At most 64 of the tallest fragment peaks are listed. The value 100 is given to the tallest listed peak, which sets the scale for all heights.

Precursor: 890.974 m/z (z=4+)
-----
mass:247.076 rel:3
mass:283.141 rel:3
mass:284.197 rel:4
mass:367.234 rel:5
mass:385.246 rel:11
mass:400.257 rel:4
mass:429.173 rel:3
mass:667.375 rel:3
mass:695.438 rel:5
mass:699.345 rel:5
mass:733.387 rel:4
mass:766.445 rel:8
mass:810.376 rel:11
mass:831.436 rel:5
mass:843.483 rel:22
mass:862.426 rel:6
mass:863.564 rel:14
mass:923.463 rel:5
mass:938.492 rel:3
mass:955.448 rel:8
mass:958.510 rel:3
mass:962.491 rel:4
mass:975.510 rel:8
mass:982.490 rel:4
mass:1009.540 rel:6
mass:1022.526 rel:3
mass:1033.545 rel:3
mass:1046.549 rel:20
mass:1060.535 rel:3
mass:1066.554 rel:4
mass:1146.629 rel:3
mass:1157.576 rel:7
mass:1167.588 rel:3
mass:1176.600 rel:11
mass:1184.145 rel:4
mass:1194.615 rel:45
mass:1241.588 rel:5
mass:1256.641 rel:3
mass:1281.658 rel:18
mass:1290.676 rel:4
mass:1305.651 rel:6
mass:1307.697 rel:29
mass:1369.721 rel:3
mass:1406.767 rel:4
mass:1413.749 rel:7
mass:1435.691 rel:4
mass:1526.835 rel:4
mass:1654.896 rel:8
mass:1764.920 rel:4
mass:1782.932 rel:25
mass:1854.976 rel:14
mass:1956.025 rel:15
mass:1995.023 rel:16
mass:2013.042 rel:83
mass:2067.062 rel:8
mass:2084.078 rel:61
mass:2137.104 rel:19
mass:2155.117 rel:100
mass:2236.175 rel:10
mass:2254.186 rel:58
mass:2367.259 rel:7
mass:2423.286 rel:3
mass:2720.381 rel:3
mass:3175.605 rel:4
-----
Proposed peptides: {"LGLTPANVN[+0.9840]GAGQIVAAGTAEQLAALAEDKPEGTRR": 0.95}
Modifications: deamidation on N9
Monoisotopic mass: 3559.8594 Da
Share of listed intensity explained: 74%
Bond coverage: 19 of 35
Protein: [acyl-carrier-protein] S-malonyltransferase (fabD, A0ABY3Z7P4)
Location: 150-185
Organism: Streptomyces rimosus
Residues whose order the peaks leave open: L1-L3, P5-N7, N9-G10, A20-E21, A24-E28, K30-R36
What each peak is: 283.141: internal-PAN; 284.197: b3; 367.234: b4-H2O; 385.246: b4; 667.375: b7; 766.445: b8; 843.483: y7; 938.492: b10; 958.510: y8; 1009.540: b11; 1033.545: y20-H2O 2+; 1066.554: b12; 1176.600: b13-H2O; 1184.145: y23 2+; 1194.615: b13; 1290.676: b14-NH3; 1307.697: b14; 1406.767: b15; 1413.749: y13; 1526.835: y14; 1654.896: y15; 1854.976: y17; 1956.025: y18; 1995.023: y19-H2O; 2013.042: y19; 2067.062: y20-NH3; 2084.078: y20; 2137.104: y21-H2O; 2155.117: y21; 2236.175: y22-H2O; 2254.186: y22; 2367.259: y23

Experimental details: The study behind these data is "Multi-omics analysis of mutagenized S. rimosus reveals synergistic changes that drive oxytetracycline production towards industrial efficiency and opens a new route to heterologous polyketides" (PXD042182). The analysed material came from Streptomyces rimosus subsp. rimosus. Experimental condition: material: cells. Protease used: trypsin. MS/MS acquired on Q Exactive HF. Fragment m/z values are singly charged equivalents where a charge could be assigned, and as recorded otherwise.